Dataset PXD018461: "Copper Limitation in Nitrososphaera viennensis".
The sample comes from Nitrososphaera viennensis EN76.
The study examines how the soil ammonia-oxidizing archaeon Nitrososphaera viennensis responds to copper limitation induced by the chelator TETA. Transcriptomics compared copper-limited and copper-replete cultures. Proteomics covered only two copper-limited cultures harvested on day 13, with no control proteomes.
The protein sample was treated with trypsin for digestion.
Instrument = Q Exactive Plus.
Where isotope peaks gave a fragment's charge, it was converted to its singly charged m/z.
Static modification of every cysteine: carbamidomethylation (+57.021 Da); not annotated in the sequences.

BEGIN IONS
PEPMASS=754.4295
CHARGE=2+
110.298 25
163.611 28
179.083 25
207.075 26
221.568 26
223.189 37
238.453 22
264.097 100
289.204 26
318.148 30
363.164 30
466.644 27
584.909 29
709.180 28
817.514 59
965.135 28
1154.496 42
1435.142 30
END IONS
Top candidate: [Carbamyl]-YGVQSIPSLIIFK [low, 40%]
Interpreted peaks: 179.08 = a1 | 207.08 = b1 | 264.10 = b2 | 363.16 = b3 | 817.51 = y7